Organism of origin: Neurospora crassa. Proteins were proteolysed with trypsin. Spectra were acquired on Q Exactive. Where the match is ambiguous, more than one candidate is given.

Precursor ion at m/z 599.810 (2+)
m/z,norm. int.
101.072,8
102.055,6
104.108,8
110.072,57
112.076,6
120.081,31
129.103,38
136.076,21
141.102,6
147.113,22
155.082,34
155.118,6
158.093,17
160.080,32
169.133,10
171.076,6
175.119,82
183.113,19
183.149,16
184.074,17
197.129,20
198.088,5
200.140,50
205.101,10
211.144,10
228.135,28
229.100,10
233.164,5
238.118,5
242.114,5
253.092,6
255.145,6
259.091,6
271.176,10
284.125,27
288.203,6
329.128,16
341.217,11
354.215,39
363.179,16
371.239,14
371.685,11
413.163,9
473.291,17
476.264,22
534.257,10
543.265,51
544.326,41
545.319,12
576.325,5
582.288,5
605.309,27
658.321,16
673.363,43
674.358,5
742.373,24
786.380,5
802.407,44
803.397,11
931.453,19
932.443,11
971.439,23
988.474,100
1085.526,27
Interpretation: IPGEEEAGQIR [very high, 99%]
Share of listed intensity explained: 46%
Protein: ubiquitinyl hydrolase 1 (NCU03797, Q1K7H3)
Position in protein: 1003-1013
Fragment matches:
- 175.119: y1
- 288.203: y2
- 473.291: y4
- 544.326: y5
- 673.363: y6
- 802.407: y7
- 931.453: y8
- 988.474: y9
- 1085.526: y10
- 543.265: y10^2
- 211.144: b2
- 158.093: y1-NH3
- 271.176: y2-NH3
- 971.439: y9-NH3
- 534.257: y10-H2O^2
- 183.149: a2
- 155.082: int PG
- 259.091: int EE
- 284.125: int PGE
- 101.072: Q immonium
- 102.055: E immonium